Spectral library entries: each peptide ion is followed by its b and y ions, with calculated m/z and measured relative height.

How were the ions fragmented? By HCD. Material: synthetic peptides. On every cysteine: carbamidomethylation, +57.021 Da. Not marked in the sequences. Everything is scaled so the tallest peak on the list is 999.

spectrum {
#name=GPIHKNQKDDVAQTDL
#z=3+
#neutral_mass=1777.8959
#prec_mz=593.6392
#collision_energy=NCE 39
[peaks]
(132.102, 839) (y1), (155.081, 999) (b2)
(203.116, 180) (b4^2+), (247.129, 730) (y2)
(405.224, 499) (b4), (452.262, 196) (b8^2+)
(533.319, 215) (b5), (567.289, 427) (b10^2+)
(616.823, 414) (b11^2+), (647.362, 167) (b6)
(652.341, 380) (b12^2+), (716.371, 203) (b13^2+)
(861.444, 275) (y15^2+)
}

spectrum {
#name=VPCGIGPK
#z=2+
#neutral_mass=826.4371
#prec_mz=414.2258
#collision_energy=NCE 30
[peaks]
(147.113, 286) (y1), (197.128, 219) (b2)
(244.166, 145) (y2), (301.187, 227) (y3)
(357.159, 68) (b3), (471.293, 128) (y5)
(631.323, 999) (y6)
}

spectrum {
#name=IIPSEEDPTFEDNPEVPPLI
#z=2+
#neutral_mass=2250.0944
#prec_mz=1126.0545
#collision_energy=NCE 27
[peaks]
(245.186, 12) (y2), (342.239, 71) (y3)
(439.292, 999) (y4), (538.360, 21) (y5)
(764.455, 11) (y7), (1129.541, 11) (b10)
(1487.654, 36) (b13), (1713.749, 14) (b15)
(1812.817, 62) (b16)
}

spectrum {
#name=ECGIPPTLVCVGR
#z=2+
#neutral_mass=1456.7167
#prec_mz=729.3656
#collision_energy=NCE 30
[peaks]
(175.119, 11) (y1), (232.140, 8) (y2)
(290.081, 85) (b2), (347.102, 269) (b3)
(451.250, 60) (y8^2+), (460.186, 40) (b4)
(491.239, 32) (y4), (499.776, 551) (y9^2+)
(590.308, 25) (y5), (703.392, 24) (y6)
(804.440, 38) (y7), (901.492, 96) (y8)
(998.545, 999) (y9), (1111.629, 7) (y10)
(1168.651, 37) (y11)
}

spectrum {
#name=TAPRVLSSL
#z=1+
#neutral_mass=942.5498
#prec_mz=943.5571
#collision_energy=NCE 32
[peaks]
(426.246, 999) (b4), (518.318, 177) (y5)
(525.314, 310) (b5), (638.398, 225) (b6)
(725.430, 187) (b7), (771.472, 799) (y7)
(812.462, 606) (b8), (842.509, 322) (y8)
}

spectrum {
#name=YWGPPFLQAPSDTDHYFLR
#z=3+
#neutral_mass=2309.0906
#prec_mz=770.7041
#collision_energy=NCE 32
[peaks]
(175.119, 256) (y1), (288.203, 59) (y2)
(350.150, 415) (b2), (368.200, 79) (y5^2+)
(407.171, 130) (b3), (435.271, 126) (y3)
(476.238, 47) (y7^2+), (504.224, 68) (b4)
(598.335, 211) (y4), (625.794, 604) (y10^2+)
(661.312, 337) (y11^2+), (725.341, 133) (y12^2+)
(735.394, 447) (y5), (748.345, 63) (b6)
(781.884, 155) (y13^2+), (850.421, 77) (y6)
(855.418, 65) (y14^2+), (903.944, 513) (y15^2+)
(951.468, 202) (y7), (952.471, 733) (y16^2+)
(980.981, 362) (y17^2+), (1060.525, 55) (b9)
(1153.527, 130) (y9), (1250.580, 999) (y10)
(1321.617, 333) (y11), (1449.676, 167) (y12)
}

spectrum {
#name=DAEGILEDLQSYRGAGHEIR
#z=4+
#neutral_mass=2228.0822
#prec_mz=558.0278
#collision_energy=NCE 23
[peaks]
(175.119, 5) (y1), (187.071, 303) (b2)
(288.203, 17) (y2), (316.114, 119) (b3)
(373.135, 136) (b4), (382.532, 12) (y10^3+)
(417.246, 6) (y3), (425.218, 13) (y11^3+)
(448.246, 12) (y8^2+), (462.913, 21) (y12^3+)
(486.219, 124) (b5), (501.255, 107) (y13^3+)
(529.778, 31) (y9^2+), (544.269, 241) (y14^3+)
(573.294, 92) (y10^2+), (581.964, 999) (y15^3+)
(599.304, 35) (b6), (611.326, 6) (y5)
(619.659, 119) (y16^3+), (637.323, 111) (y11^2+)
(638.666, 457) (y17^3+), (681.680, 237) (y18^3+)
(693.865, 63) (y12^2+), (705.359, 18) (y19^3+)
(751.379, 298) (y13^2+), (815.900, 305) (y14^2+)
(872.442, 242) (y15^2+)
}